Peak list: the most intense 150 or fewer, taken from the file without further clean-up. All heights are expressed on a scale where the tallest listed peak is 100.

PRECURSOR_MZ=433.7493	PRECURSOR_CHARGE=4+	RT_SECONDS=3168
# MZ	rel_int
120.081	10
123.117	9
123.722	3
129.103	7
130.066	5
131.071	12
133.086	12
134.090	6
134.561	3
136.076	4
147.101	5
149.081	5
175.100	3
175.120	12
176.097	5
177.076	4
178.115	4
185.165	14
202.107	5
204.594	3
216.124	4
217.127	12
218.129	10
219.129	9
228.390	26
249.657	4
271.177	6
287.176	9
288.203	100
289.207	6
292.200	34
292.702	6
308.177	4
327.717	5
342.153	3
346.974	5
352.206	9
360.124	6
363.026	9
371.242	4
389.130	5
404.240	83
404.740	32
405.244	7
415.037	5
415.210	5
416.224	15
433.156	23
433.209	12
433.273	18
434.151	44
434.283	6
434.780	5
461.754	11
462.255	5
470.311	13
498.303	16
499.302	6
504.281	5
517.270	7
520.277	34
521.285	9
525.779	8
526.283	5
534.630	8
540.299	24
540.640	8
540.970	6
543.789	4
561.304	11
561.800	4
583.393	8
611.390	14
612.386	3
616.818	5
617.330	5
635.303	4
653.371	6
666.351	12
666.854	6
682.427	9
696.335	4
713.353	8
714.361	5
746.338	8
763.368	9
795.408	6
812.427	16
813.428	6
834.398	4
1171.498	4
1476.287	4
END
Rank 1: LVREIAQDFK[Dimethyl]TDLR
Reliability: 0.85
Competing matches: -
PTMs: dimethylation on K10 | Elemental formula: C77H130N22O23 | Mass error: +0.1 ppm | Matched intensity: 47% | Stretches of unproven order: V2-E4, F9-K10, T11-D12
Assignments: 120.081 imm. F, 175.120 y1, 185.165 a2, 249.657 b4^2+, 271.177 y2-NH3, 288.203 y2, 289.207 y2 13C, 308.177 y7^3+, 404.240 y6^2+, 404.740 y6^2+ 13C, 405.244 y6^2+ 13C2, 461.754 y7^2+, 462.255 y7^2+ 13C, 470.311 a4, 498.303 b4, 504.281 y4, 517.270 y8-NH3^2+, 520.277 internal-DFK[Dimethyl]T, 521.285 internal-DFK[Dimethyl]T 13C, 525.779 y8^2+, 526.283 y8^2+ 13C, 540.299 y13^3+, 561.304 y9^2+, 561.800 y9^2+ 13C, 583.393 a5, 611.390 b5, 682.427 b6

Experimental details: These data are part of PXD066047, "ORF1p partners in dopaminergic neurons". The study covers Homo sapiens and Mus musculus. Sample conditions: material: differentiated dopaminergic neurons. Peptides were produced with trypsin as the protease. Instrument: Orbitrap Exploris 480 (fragmentation by HCD).